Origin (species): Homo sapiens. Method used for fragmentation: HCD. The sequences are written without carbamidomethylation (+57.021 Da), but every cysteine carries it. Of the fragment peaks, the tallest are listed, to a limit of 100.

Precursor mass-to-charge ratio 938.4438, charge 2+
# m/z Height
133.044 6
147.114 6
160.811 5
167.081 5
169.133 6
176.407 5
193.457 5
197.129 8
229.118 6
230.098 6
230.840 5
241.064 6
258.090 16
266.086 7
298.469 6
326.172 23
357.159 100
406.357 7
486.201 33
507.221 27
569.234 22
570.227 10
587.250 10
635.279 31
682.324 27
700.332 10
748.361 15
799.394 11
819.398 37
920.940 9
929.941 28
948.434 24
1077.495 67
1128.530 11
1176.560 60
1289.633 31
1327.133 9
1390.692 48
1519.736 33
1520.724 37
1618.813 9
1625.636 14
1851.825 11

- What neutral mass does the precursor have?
  1874.873 Da = 2 × (m/z − 1.00728).

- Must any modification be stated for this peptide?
  No.

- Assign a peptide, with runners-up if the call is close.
  CPVETLVEEAIQCAEK
Estimated confidence: confident, 99%

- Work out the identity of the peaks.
  147.114 (y1+); 507.221 (y4+); 635.279 (y5+); 748.361 (y6+); 819.398 (y7+); 948.434 (y8+); 1077.495 (y9+); 1176.560 (y10+); 1289.633 (y11+); 1390.692 (y12+); 1519.736 (y13+); 1618.813 (y14+); 258.090 (b2+); 357.159 (b3+); 486.201 (b4+); 587.250 (b5+); 700.332 (b6+); 799.394 (b7+); 1128.530 (b10+); 569.234 (b5-H2O+); 682.324 (b6-H2O+); 133.044 (a1+); 230.098 (a2+); 929.941 (parent-NH3++); 169.133 (internal PV-CO); 197.129 (internal PV); 229.118 (internal VE); 326.172 (internal PVE)

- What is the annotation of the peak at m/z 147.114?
  The peak at m/z 147.114 comes from y1+, that is, the last residue (K), charge 1+.

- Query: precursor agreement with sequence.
  Since the calculated m/z is 938.4450, the error works out to -1.3 ppm.

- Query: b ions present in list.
  b2, b3, b4, b5, b6, b7 and b10.